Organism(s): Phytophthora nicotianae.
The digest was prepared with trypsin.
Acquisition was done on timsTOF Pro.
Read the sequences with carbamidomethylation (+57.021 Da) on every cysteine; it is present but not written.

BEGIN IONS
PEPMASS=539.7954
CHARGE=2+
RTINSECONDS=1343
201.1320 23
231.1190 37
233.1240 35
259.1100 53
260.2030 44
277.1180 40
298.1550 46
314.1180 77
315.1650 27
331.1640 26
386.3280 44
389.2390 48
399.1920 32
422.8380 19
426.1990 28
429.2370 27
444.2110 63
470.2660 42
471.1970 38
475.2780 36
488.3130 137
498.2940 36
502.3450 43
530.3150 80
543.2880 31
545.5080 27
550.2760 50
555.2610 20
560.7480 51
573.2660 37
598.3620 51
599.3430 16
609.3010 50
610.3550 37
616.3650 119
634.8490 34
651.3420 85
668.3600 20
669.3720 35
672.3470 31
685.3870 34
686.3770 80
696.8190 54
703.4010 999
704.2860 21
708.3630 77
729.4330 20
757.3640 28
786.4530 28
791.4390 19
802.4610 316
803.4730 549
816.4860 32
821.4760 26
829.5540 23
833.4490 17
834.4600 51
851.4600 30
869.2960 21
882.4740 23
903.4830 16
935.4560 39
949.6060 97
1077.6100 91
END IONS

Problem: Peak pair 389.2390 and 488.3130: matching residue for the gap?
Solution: gap=99.0740; residue=valine (V); residue mass=99.0684

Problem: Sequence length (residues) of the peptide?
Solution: It has 9 residues.

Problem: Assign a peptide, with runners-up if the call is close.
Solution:
1. EFVSQVELK: 0.99

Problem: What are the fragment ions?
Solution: y6 703.4010; y7 802.4610; y4 488.3130; y5 616.3650; y6-NH3 686.3770; int(SQVE) 444.2110; b2-H2O 259.1100; y5-H2O 598.3620; y3 389.2390; b2 277.1180; b5-H2O 573.2660; y8(2+) 475.2780; y6-H2O 685.3870; b6-H2O 672.3470; int(VSQ) 315.1650; y5-NH3 599.3430

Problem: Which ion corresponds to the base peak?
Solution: The signal at m/z 703.4010 is annotated y6: the last 6 residues (SQVELK), charge 1+.

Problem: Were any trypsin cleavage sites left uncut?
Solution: Missed cleavages: none.

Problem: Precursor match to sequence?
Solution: Theory gives m/z 539.7926; the error is then +5.2 ppm.

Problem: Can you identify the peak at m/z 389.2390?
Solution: Peak m/z 389.2390 -> y3: the last 3 residues (ELK), charge 1+.